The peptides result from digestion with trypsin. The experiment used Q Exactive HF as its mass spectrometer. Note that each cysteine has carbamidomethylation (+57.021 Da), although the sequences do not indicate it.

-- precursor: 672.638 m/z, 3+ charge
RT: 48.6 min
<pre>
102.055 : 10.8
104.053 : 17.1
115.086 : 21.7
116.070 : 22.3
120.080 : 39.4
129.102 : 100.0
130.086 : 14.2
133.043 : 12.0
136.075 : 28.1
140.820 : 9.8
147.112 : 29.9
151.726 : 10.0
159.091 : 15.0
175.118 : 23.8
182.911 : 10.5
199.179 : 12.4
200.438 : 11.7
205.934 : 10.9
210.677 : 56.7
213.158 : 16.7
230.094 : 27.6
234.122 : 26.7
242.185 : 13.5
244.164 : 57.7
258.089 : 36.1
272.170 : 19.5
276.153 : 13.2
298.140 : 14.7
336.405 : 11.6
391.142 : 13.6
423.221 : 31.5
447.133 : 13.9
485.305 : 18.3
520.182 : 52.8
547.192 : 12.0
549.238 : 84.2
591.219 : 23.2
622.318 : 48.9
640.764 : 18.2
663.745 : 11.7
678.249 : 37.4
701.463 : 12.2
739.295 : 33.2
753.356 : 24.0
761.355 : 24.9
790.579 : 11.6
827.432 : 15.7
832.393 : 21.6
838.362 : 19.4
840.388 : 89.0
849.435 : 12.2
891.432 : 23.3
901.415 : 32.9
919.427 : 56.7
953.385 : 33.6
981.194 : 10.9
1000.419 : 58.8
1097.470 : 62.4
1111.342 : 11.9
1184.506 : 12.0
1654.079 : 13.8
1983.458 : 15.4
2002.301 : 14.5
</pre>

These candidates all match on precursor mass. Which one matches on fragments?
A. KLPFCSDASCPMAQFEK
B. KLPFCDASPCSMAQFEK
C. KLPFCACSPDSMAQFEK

B: KLPFCDASPCSMAQFEK.

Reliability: secure, 99%
Explained peaks: 102.055: immonium E, 104.053: immonium M, 120.080: immonium F, 129.102: y1-H2O+, 130.086: y1-NH3+, 133.043: immonium C(cam), 147.112: y1+, 230.094: PC-CO internal, 242.185: b2+, 258.089: PC internal, 276.153: y2+, 423.221: y3+, 520.182: PFCD internal, 549.238: y9++, 591.219: PFCDA internal, 622.318: y5+, 678.249: PFCDAS internal, 753.356: y6+, 761.355: b6+, 832.393: b7+, 840.388: y7+, 891.432: a8+, 901.415: b8-H2O+, 919.427: b8+, 1000.419: y8+, 1097.470: y9+, 1184.506: y10+